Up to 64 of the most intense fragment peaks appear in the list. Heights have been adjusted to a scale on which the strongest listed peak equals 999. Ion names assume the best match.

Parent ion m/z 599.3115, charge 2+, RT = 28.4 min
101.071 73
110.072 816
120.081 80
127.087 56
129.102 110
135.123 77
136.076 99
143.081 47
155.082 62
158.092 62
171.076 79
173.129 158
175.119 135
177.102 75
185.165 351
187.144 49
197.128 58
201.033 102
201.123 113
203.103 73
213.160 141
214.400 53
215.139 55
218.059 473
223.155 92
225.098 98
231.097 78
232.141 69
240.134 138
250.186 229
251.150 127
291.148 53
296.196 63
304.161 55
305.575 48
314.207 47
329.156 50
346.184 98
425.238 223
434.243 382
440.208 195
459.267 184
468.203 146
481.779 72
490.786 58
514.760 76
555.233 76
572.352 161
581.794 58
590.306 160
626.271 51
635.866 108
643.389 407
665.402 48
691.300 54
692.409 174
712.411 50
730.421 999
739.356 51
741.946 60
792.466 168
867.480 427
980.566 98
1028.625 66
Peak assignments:
- y1, 175.119
- y2, 232.141
- y3, 346.184
- y4, 459.267
- y5, 572.352
- y6, 643.389
- y7, 730.421
- y8, 867.480
- y8^2, 434.243
- y9, 980.566
- y9^2, 490.786
- b2, 218.059
- b4, 468.203
- b5, 555.233
- b6, 626.271
- b7, 739.356
- y1-NH3, 158.092
- y3-NH3, 329.156
- y7-H2O, 712.411
- y8-H2O^2, 425.238
- y9-H2O^2, 481.779
- a4, 440.208
- precursor-H2O^2, 590.306
- int(LH-CO), 223.155
- int(HS), 225.098
- int(LH), 251.150
- Imm-H, 110.072
Top hit: GC[Carbamidomethyl]LHSAILNGR - 0.99
Modifications: carbamidomethylation on C2; Chemical formula: C49H84N18O15S; Intensity explained: 63%; Cleavages seen: 9 of 10; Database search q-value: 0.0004; Source protein: Chondroitin sulfate proteoglycan 4 (Cspg4, Q8VHY0); Protein positions: 169-179; Stretches of unproven order: G1-C2

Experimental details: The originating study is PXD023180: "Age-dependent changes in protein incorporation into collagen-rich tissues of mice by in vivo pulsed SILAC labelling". Organism: Mus musculus. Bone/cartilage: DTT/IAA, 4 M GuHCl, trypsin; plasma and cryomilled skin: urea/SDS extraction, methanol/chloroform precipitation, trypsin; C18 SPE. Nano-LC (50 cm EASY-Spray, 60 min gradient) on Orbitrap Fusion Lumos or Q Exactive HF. Sample conditions: treatment: pulsed SILAC heavy lysine diet. Digestion protease: trypsin. Fragmentation was carried out by HCD.